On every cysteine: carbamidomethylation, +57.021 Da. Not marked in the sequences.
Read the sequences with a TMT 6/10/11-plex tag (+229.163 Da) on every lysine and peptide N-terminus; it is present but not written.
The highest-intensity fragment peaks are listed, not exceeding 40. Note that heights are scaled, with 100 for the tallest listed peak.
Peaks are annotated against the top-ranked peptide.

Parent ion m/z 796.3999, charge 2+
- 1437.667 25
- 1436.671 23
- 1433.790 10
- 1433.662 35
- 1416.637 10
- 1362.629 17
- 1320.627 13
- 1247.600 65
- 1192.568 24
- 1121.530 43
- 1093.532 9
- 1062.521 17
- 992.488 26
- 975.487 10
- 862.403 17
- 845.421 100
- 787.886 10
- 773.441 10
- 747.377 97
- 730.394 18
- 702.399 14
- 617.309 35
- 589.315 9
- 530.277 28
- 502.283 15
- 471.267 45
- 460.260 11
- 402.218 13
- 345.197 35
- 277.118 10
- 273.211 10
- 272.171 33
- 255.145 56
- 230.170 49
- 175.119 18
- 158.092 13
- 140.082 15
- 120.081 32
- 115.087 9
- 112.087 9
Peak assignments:
175.119  y1 +R
272.171  y2 +P
471.267  y4 +AQ
747.377  y6 +FE
862.403  y7 +D
975.487  y8 +I
1062.521  y9 +S
1247.600  y11 +GQ
345.197  b1 +D
402.218  b2 +G
530.277  b3 +Q
617.309  b4 +S
730.394  b5 +I
845.421  b6 +D
992.488  b7 +F
1121.530  b8 +E
1192.568  b9 +A
1320.627  b10 +Q
158.092  y1-NH3
255.145  y2-NH3
502.283  a3
589.315  a4
702.399  a5
1093.532  a8
787.886  precursor-NH3^2
277.118  internal-FE
112.087  imm(R-NH3)
120.081  imm(F)
230.170  cleaved tag
Sequence: DGQSIDFEAQPR
How sure: 0.99
Calculated mass: 1590.7841 Da
Error: +0.7 ppm
Matched intensity: 83%
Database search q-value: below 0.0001
Neutral mass: 1590.785 Da
Order not shown by the fragments: none

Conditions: Species: Drosophila melanogaster. Recorded for this sample: material: embryos; time: 18-24 h after egg laying; extract: anti-HA immunoprecipitation; mixed conditions: BRWD3-HA IP and Oregon-R control IP, 3 replicates each. The proteins underwent trypsin digestion. Acquisition details: instrument Orbitrap Fusion, fragmentation HCD.